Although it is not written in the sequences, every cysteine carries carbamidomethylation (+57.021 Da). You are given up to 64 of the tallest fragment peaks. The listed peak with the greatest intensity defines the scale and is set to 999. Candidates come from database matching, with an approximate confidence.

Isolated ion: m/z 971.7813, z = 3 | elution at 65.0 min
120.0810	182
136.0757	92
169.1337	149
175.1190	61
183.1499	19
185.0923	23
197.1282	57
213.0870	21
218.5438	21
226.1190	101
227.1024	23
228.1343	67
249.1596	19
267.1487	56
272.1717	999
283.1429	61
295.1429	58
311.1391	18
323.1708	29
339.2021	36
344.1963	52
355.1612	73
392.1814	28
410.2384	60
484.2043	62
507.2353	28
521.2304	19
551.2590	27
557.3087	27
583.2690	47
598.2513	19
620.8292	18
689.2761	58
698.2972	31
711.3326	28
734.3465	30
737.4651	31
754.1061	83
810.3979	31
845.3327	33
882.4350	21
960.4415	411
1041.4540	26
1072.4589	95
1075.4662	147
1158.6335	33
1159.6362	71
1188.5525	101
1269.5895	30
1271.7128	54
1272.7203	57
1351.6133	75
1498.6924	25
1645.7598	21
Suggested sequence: LNPQEEVDM[+15.9949]PVFFYIDPEFAEDPR
How sure: 0.99
Competing matches: none in contention
Modified residues: oxidation on M9; Error: +0.2 ppm; Cleavages seen: 13 of 23; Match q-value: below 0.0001; Residues whose order the peaks leave open: L1-N2, P3-E6, D8-M9, P10-V11, P17-E18, F19-D22
Assignments: 120.08 -> imm. F; 136.08 -> imm. Y; 169.13 -> int PV-CO; 175.12 -> y1; 185.09 -> int DP-CO; 197.13 -> int PV; 213.09 -> int DP; 226.12 -> int PQ; 227.10 -> int PE; 228.13 -> b2; 267.15 -> int FF-CO; 272.17 -> y2; 283.14 -> int FY-CO; 295.14 -> int FF; 311.14 -> int FY; 344.20 -> int PVF; 355.16 -> int PQE; 392.18 -> int YID; 484.20 -> int PQEE; 583.27 -> int PQEEV; 689.28 -> int PEFAED; 698.30 -> int PQEEVD; 711.33 -> b6; 734.35 -> y6; 810.40 -> b7; 960.44 -> y8; 1072.46 -> b9; 1075.47 -> y9; 1188.55 -> y10; 1351.61 -> y11; 1498.69 -> y12; 1645.76 -> y13

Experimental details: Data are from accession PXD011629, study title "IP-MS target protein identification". Sample conditions: material: SDS-PAGE gel band of immunoprecipitate; treatment: immunoprecipitation with monoclonal antibody; extract: antibody pull-down, in-gel digest. Digest: trypsin. The spectra were recorded with HCD fragmentation.